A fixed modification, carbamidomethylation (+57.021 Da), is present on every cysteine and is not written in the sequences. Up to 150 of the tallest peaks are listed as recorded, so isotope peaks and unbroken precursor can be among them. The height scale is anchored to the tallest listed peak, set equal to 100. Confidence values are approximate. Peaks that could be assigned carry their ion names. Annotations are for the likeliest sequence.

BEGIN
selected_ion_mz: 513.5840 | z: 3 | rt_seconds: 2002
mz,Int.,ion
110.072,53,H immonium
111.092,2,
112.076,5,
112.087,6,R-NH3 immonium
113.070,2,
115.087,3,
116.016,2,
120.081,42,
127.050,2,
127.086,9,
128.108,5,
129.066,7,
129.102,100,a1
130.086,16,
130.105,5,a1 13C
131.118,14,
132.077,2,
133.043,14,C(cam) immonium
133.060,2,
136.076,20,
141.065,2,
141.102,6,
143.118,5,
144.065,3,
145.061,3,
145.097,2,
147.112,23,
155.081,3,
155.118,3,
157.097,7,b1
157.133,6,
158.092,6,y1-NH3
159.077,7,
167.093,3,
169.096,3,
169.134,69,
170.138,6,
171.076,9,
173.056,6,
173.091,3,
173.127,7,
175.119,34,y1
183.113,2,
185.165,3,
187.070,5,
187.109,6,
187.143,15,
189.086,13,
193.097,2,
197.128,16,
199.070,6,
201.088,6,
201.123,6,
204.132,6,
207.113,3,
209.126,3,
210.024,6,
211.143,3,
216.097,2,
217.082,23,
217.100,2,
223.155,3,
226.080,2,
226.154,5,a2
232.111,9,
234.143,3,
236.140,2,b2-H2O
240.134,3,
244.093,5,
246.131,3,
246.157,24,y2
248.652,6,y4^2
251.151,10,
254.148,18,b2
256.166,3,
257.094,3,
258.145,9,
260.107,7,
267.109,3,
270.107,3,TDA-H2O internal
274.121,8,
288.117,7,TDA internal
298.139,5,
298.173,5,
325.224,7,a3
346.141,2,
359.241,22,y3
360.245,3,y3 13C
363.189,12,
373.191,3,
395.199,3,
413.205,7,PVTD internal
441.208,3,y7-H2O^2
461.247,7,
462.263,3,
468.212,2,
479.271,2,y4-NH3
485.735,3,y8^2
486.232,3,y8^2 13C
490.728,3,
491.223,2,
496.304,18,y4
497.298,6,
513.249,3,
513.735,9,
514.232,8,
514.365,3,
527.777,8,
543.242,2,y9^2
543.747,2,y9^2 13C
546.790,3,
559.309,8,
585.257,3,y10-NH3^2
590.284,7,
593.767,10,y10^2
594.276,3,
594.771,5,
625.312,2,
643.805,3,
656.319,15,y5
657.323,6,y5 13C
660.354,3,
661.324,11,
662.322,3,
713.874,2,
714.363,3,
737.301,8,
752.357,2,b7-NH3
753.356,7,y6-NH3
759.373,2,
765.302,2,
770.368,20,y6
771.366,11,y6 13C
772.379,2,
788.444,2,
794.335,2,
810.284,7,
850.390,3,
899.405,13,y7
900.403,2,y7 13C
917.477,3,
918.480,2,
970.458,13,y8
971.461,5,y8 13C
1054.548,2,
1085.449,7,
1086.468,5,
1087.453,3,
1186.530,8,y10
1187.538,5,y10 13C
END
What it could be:
1. (fo)-KPVTDAENCHLAR [45%]
2. K(fo)PVTDAENCHLAR [15%]
These differ only in where the modification sits.
Precursor neutral mass: 1537.730 Da

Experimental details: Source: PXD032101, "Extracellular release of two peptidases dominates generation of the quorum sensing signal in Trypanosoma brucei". Sample: Trypanosoma brucei. Experimental condition: material: culture supernatant (released proteins); medium: Creek's Minimal Medium without serum; time: stumpy form; extract: acetone-precipitated protein, in-gel trypsin digest. Digested with trypsin. Acquired on Q Exactive.